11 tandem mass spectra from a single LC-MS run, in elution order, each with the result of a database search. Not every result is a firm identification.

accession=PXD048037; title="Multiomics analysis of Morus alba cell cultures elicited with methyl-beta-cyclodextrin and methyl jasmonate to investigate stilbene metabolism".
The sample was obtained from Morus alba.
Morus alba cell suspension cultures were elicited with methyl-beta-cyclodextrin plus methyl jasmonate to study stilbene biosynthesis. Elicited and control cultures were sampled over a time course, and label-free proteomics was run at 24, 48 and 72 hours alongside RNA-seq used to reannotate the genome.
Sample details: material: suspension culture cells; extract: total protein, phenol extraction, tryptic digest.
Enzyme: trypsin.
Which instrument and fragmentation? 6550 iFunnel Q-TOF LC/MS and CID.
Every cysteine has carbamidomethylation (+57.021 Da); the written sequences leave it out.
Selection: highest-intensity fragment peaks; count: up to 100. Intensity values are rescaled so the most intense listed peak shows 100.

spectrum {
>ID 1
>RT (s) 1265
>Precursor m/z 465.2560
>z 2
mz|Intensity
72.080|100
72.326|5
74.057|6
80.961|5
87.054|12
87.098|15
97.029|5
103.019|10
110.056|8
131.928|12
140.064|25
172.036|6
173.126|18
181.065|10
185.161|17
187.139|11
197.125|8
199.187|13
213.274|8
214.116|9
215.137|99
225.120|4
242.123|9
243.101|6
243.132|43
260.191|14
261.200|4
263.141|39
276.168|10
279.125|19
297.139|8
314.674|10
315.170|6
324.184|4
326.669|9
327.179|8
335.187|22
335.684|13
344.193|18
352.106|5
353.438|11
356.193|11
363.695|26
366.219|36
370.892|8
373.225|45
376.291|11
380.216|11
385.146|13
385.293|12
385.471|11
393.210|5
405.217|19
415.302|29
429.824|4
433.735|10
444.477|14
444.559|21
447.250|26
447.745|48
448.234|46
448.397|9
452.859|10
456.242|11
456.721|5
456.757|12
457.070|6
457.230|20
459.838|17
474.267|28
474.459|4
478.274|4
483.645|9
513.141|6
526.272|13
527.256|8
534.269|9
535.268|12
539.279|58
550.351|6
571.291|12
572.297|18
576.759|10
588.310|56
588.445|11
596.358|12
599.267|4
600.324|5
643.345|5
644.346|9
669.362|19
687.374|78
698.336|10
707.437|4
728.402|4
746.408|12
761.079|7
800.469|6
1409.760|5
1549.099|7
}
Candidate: EIVNTPTR [very high, 99%]
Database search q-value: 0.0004
Neutral mass: 928.497 Da
Annotation:
Imm-V 72.080
a2 215.137
y6 687.374
b5-H2O 539.279
y5 588.310
y3 373.225
b2 243.132
y4 474.267
y6-H2O²⁺ 335.187
y6-H2O 669.362
y6²⁺ 344.193
y6-NH3²⁺ 335.684
Imm-N 87.054
y5-NH3 571.291
b4 456.242
y3-NH3 356.193
y2 276.168
y7 800.469
b2-H2O 225.120

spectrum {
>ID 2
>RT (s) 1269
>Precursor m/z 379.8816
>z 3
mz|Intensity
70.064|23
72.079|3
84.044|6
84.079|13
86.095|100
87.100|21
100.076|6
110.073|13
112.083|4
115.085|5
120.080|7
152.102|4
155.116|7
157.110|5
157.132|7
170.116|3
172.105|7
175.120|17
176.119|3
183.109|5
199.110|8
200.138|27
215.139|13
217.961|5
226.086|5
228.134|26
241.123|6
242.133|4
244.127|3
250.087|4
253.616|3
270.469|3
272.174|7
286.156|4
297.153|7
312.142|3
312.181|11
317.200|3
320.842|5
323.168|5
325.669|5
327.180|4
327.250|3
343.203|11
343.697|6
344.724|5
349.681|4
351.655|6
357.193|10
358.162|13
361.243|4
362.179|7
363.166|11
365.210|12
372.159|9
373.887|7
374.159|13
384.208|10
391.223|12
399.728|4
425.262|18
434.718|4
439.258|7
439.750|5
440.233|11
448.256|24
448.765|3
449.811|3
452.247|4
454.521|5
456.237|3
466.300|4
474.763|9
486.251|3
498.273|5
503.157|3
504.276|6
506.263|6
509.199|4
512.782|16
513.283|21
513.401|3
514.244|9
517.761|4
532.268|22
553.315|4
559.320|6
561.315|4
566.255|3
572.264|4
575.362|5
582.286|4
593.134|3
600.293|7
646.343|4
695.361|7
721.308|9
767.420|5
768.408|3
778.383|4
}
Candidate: IEKDNLLHR [high, 90%]
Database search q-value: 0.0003
Neutral mass: 1136.623 Da
Annotation:
Imm-L/I 86.095
y7²⁺ 448.256
Imm-L/I M+1 87.100
y8²⁺ M+1 513.283
y3 425.262
y1 175.120
y8²⁺ 512.782
Imm-K-NH3 84.079
Imm-H 110.073
a2 215.139
y2 312.181
b6²⁺ 357.193
y6²⁺ 384.208
b6-H2O 695.361
b5 600.293
y7-H2O²⁺ 439.258
p-H2O³⁺ 373.887
y8-NH3²⁺ 504.276
Imm-E-H2O 84.044
y7-NH3²⁺ 439.750
y6 767.420
y1-H2O 157.110
b5-H2O 582.286
b4 486.251

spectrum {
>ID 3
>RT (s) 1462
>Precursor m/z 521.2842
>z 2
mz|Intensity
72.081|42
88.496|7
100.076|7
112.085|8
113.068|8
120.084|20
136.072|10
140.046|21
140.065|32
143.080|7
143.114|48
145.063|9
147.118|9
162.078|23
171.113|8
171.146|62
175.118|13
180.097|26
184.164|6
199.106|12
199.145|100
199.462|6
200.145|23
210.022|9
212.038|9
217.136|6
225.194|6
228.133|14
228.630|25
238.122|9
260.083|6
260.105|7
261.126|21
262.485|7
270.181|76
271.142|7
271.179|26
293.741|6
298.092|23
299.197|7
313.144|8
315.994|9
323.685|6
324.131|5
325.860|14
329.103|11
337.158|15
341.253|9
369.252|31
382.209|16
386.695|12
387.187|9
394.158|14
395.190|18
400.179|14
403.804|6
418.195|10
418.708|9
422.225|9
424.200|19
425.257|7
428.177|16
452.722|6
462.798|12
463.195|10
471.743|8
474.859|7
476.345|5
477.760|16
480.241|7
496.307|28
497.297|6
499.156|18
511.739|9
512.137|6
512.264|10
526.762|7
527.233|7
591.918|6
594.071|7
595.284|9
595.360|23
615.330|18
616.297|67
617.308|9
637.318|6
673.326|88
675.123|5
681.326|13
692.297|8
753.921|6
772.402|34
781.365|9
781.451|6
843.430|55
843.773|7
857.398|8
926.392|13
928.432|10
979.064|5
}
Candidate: VVAVGPGATDR [high, 90%]
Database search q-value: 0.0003
Neutral mass: 1040.554 Da
Annotation:
b2 199.145
y7 673.326
b3 270.181
y6 616.297
a2 171.146
y9 843.430
Imm-V 72.081
y8 772.402
b4 369.252
int AVG 228.133
y1 175.118
y8²⁺ 386.695
a4 341.253
y9²⁺ 422.225
Imm-R-NH3 112.085

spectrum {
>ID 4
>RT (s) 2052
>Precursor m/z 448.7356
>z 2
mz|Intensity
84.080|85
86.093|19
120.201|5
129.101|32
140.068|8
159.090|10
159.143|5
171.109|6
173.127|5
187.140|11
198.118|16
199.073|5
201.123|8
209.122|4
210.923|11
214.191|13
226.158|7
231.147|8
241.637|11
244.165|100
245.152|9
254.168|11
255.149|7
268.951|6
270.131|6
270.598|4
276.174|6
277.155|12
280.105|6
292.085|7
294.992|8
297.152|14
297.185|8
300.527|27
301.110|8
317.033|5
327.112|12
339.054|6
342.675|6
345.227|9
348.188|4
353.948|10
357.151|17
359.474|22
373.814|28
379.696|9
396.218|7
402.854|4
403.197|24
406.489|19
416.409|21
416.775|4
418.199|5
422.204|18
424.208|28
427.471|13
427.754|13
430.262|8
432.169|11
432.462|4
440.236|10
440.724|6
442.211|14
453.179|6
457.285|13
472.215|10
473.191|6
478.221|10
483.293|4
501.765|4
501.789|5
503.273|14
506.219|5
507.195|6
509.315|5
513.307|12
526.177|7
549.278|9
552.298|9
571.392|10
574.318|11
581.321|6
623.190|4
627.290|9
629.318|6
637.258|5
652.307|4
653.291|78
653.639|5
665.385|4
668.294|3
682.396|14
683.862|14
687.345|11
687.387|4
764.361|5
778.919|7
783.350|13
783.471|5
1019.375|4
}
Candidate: no confident match
Neutral mass: 895.457 Da

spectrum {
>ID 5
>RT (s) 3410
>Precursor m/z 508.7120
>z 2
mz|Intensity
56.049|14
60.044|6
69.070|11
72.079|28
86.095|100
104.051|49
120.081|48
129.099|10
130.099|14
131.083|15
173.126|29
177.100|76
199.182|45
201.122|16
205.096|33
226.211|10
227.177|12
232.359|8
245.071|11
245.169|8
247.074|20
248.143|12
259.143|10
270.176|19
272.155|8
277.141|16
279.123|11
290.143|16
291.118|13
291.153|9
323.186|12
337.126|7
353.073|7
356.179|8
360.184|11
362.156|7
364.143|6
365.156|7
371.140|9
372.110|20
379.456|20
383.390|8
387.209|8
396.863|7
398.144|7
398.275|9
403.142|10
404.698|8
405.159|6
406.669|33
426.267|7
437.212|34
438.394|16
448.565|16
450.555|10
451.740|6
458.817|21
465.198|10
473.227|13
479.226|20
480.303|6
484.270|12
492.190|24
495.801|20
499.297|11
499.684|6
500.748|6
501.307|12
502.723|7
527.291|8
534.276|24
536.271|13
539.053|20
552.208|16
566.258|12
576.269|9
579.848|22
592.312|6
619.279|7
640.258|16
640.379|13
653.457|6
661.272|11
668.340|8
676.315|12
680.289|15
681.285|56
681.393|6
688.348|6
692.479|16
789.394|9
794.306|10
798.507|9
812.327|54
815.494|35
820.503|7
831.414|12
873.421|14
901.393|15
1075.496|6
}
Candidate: GFMDEFRD [very high, 99%]
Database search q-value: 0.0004
Neutral mass: 1015.409 Da
Annotation:
a2 177.100
y5 681.285
y6 812.327
Imm-M 104.051
Imm-F 120.081
y3 437.212
b2 205.096
y6²⁺ 406.669
y2 290.143
y4 566.258
y6-H2O 794.306

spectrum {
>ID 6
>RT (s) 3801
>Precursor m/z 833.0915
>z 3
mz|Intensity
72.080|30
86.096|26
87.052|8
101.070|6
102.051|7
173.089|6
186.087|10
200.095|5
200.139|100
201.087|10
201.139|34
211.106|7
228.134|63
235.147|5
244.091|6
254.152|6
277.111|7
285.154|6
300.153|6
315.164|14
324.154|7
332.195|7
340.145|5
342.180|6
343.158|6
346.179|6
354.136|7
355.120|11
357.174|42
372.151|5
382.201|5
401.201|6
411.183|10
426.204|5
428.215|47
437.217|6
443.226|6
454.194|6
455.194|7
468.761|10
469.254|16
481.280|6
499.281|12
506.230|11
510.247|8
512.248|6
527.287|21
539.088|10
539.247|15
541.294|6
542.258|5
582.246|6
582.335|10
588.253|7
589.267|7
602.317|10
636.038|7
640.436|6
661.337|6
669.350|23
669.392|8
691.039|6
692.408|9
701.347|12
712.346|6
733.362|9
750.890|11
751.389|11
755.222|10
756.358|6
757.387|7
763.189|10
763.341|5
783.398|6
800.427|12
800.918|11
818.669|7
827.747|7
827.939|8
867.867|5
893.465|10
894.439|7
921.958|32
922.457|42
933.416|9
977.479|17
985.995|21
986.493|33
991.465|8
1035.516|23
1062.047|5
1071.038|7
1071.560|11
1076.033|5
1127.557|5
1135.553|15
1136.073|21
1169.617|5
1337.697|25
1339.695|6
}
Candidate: NIEAVQGADVYPASQQMLIHQGK [very high, 99%]
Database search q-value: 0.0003
Neutral mass: 2496.253 Da
Annotation:
a2 200.139
b2 228.134
b4 428.215
b3 357.174
y17²⁺ M+1 922.457
a2 M+1 201.139
y18²⁺ M+1 986.493
y17²⁺ 921.958
Imm-V 72.080
Imm-L/I 86.096
y12 1337.697
y12²⁺ 669.350
y19²⁺ 1035.516
b5 527.287
y18²⁺ 985.995
y18-NH3²⁺ 977.479
y4 469.254
y21²⁺ 1135.553
y3-NH3 315.164
y14²⁺ 800.427
y13²⁺ M+1 751.389
y13²⁺ 750.890
y16²⁺ 893.465
int EA 201.087
int QG 186.087
y5 582.335
b4-NH3 411.183
b5-NH3 510.247
b2-NH3 211.106
y20²⁺ 1071.038
y3 332.195
int GADV 343.158
int VQG 285.154
int PASQQ 512.248
Imm-Q 101.070
int EAV 300.153
b8 783.398
int GAD 244.091
b3-NH3 340.145
int QGAD 372.151
y10 1169.617
y20-H2O²⁺ 1062.047

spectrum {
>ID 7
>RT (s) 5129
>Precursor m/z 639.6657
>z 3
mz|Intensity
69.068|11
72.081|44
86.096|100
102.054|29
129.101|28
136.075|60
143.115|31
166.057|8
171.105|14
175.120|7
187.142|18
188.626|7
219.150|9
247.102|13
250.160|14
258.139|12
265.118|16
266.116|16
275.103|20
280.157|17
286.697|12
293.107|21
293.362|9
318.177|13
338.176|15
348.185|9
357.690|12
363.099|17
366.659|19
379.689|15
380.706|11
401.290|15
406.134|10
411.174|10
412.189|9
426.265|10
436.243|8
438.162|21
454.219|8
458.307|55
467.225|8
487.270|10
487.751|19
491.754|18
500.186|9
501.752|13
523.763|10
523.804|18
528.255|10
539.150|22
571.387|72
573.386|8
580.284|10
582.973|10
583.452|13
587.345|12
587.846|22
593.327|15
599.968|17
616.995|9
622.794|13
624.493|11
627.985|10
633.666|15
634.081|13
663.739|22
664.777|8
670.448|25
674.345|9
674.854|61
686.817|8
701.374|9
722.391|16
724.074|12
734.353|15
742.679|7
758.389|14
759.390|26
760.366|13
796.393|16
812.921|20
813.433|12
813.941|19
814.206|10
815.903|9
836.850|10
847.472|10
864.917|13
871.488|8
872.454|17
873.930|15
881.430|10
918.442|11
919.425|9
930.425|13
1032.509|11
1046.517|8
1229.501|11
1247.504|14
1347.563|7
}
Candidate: GLVEKDFEQIGEFLHR [high, 90%]
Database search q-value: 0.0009
Neutral mass: 1915.975 Da
Annotation:
Imm-L/I 86.096
Imm-V 72.081
Imm-E 102.054
y8-NH3²⁺ 491.754
p-H2O³⁺ 633.666
y14²⁺ 873.930
y6 758.389
b8 918.442
b9²⁺ 523.763
y13-NH3²⁺ 815.903
y5 701.374
y7 871.488
b9 1046.517
y7²⁺ 436.243
y1 175.120

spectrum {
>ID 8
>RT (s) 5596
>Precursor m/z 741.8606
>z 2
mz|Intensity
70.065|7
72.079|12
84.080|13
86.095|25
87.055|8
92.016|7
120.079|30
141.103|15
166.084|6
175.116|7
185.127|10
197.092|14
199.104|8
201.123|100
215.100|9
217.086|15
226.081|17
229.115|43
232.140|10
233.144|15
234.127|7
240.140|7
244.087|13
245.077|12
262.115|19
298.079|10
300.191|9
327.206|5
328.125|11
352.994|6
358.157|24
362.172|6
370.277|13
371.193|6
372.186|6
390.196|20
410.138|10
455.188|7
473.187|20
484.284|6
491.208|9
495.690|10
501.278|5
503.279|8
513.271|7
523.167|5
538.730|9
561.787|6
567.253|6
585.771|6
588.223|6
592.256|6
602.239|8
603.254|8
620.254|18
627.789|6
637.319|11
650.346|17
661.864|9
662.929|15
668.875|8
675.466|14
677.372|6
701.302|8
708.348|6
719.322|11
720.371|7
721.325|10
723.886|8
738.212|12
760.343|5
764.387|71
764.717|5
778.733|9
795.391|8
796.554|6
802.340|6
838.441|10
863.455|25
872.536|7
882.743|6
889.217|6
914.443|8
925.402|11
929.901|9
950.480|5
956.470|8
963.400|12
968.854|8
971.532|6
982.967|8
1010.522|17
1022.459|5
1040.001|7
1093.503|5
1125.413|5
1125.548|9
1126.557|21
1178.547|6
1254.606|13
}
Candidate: DLEDFVNFINEK [very high, 99%]
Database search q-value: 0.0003
Neutral mass: 1481.707 Da
Annotation:
a2 201.123
y6 764.387
b2 229.115
Imm-F 120.079
Imm-L/I 86.095
y7 863.455
b3 358.157
b4 473.187
y3 390.196
int NF 262.115
b5 620.254
y8 1010.522
y5 650.346
Imm-K-NH3 84.080
y10 1254.606
Imm-V 72.079
b8-NH3 963.400
b6 719.322
y9 1125.548
int EDFV 491.208
Imm-N 87.055
b6-H2O 701.302
b5-H2O 602.239
y4 503.279
y10²⁺ 627.789
y3-H2O 372.186
a5 592.256
b9 1093.503

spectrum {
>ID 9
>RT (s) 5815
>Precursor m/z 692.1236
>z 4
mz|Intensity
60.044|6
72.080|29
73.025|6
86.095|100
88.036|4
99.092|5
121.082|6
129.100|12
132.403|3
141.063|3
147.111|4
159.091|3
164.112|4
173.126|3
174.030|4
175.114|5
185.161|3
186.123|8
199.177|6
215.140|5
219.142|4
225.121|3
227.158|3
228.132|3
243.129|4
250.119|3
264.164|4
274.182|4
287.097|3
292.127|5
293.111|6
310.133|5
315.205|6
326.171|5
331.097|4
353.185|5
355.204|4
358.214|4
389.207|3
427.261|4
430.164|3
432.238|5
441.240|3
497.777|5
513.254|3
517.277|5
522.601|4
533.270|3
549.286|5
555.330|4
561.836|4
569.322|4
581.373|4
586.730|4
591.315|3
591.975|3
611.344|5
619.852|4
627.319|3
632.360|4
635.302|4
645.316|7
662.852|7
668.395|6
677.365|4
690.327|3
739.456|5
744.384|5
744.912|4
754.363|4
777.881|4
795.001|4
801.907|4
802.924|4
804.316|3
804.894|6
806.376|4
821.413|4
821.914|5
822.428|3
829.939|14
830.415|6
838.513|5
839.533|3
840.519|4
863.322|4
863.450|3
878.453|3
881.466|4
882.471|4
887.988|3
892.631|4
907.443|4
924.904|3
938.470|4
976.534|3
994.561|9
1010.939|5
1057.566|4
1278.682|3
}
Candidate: ELQGKPDLIIGNYSDGNIVASLLAHK [high, 90%]
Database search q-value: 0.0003
Neutral mass: 2764.465 Da
Annotation:
Imm-L/I 86.095
Imm-V 72.080
y16²⁺ 829.939
b9 994.561
int GK 186.123
y13²⁺ 662.852
Imm-S 60.044
y16-NH3²⁺ M+1 821.914
b9²⁺ 497.777
y8 838.513
int PDL 326.171
b3-H2O 353.185
y14²⁺ 744.384
a2 215.140
y7 739.456
b8-H2O²⁺ 432.238
y16-NH3²⁺ 821.413
y1 147.111
b8 M+1 882.471
int LQGK 427.261
y5 581.373
b8 881.466
y11²⁺ 561.836
y3 355.204
b8-H2O 863.450
b2-H2O 225.121
b12 1278.682
int NI 228.132
b8²⁺ 441.240
int DGN 287.097
y17³⁺ 591.315
b9-H2O 976.534
b15²⁺ 822.428

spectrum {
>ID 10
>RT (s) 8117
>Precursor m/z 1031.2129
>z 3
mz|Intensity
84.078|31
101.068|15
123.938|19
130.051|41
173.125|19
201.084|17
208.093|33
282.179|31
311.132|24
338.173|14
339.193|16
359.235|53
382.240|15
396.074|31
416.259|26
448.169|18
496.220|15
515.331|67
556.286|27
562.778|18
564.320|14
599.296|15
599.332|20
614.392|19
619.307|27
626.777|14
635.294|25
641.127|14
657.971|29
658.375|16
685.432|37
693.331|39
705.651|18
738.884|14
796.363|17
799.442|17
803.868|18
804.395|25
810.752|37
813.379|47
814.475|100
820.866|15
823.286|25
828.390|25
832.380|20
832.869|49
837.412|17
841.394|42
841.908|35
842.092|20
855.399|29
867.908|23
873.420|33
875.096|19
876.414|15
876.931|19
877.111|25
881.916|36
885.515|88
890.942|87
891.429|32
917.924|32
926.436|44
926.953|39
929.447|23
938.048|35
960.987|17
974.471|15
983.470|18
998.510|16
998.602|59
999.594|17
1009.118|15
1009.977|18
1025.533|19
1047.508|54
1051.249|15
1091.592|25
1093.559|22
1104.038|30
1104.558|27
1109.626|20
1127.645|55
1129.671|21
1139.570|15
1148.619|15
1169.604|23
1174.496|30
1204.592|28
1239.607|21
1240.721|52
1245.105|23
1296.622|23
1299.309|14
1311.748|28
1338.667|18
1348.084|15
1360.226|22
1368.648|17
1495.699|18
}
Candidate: VTATPHLGASTMEAQEGVAIEIAEAVVGALR [very high, 99%]
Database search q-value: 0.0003
Neutral mass: 3090.617 Da
Annotation:
y8 814.475
y9 885.515
b18²⁺ 890.942
y5 515.331
y10 998.602
y11 1127.645
b21²⁺ 1047.508
y3 359.235
y12 1240.721
b17-NH3²⁺ 832.869
b19²⁺ 926.436
b17²⁺ 841.394
y7 685.432
b18-H2O²⁺ 881.916
b19-NH3²⁺ 917.924
b22²⁺ 1104.038
y13 1311.748
y4 416.259
b13 1296.622
y27²⁺ 1360.226
b25²⁺ 1239.607
b17-H2O²⁺ 832.380
y11-H2O 1109.626
p-NH3³⁺ 1025.533
y6 614.392
a2 173.125
b16-H2O²⁺ 803.868
b27²⁺ 1338.667
b15 1495.699
int EA 201.084
b20-NH3²⁺ 974.471
b23²⁺ 1139.570
y11²⁺ 564.320

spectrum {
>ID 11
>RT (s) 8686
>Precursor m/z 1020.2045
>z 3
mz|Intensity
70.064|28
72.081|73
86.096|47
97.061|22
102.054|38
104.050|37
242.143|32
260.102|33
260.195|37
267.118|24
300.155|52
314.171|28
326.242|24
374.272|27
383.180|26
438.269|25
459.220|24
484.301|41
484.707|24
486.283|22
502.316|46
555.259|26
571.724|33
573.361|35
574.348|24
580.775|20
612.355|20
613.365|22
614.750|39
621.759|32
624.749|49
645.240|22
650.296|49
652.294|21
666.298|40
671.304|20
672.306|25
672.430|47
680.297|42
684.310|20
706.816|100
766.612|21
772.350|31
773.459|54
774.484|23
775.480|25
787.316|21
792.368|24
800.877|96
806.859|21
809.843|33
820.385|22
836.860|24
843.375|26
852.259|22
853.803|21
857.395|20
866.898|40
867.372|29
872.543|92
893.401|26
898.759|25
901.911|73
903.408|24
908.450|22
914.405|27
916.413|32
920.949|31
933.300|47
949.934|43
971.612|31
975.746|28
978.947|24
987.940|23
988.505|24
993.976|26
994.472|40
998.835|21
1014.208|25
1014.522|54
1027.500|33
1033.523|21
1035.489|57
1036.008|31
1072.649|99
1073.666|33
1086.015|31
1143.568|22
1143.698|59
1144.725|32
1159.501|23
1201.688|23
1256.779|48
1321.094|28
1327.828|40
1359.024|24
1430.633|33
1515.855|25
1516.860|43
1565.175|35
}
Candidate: YMQQHNEVELSALGMAIATVVTVAEILK [very high, 99%]
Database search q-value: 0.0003
Neutral mass: 3057.592 Da
Annotation:
b12-H2O²⁺ 706.816
y10 1072.649
b14²⁺ 800.877
y8 872.543
b16²⁺ 901.911
Imm-V 72.081
y11 1143.698
b19-H2O²⁺ 1035.489
p-NH3³⁺ 1014.522
int VAE 300.155
y12 1256.779
Imm-L/I 86.096
y6 672.430
y4 502.316
y15 M+1 1516.860
b17-NH3²⁺ 949.934
b11²⁺ 680.297
y13 1327.828
b18²⁺ M+1 994.472
Imm-E 102.054
y2 260.195
Imm-M 104.050
y5 573.361
b12 1430.633
b9-NH3²⁺ 571.724
y9 971.612
b13²⁺ 772.350
int AEI 314.171
b16-NH3²⁺ 893.401
b18²⁺ 993.976
y15 1515.855
p-H2O³⁺ 1014.208
b14-NH3²⁺ 792.368
a2 267.118
b9 1159.501
b21²⁺ 1143.568
b15-H2O²⁺ 857.395
b11-H2O²⁺ 671.304